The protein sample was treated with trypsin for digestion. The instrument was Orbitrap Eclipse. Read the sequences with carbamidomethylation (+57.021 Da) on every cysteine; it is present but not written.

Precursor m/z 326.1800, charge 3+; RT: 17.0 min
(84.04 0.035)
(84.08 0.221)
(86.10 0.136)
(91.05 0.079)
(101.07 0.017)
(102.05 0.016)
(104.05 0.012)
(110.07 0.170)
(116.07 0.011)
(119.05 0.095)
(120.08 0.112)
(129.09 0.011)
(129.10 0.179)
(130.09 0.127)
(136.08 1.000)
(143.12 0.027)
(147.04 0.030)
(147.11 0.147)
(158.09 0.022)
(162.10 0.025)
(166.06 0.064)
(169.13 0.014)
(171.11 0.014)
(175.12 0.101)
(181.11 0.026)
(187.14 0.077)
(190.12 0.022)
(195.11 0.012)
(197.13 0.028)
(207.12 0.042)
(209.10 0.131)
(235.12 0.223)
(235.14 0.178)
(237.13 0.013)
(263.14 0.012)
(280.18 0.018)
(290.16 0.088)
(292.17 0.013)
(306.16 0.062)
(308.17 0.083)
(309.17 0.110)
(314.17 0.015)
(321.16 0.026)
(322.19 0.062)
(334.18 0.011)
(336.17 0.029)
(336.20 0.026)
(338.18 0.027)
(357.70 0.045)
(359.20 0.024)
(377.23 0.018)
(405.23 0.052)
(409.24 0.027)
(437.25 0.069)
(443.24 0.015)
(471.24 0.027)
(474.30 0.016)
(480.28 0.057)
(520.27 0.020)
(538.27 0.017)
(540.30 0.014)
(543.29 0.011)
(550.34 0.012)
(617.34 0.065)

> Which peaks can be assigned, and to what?
136.08 imm Y | 235.12 int PH | 84.08 imm K-NH3 | 129.10 y1-H2O | 235.14 a2 | 110.07 imm H | 147.11 y1 | 209.10 int HA | 130.09 y1-NH3 | 309.17 y5²⁺ | 308.17 int HAV | 617.34 y5 | 306.16 int PHA | 480.28 y4 | 405.23 int VPHA | 357.70 y6²⁺ | 207.12 int PH-CO | 197.13 int VP | 471.24 int HAVY | 409.24 y3 | 143.12 int AV-CO | 181.11 int HA-CO | 169.13 int VP-CO | 171.11 int AV | 292.17 y2-H2O | 263.14 b2 | 334.18 b6²⁺

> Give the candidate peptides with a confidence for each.
YVPHAVYK, probability 99%

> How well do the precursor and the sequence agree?
The deviation from the calculated m/z of 326.1799 is +0.4 ppm.

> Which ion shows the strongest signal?
What appears at m/z 136.08 is imm Y, namely the immonium ion of tyrosine.

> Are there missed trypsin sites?
No.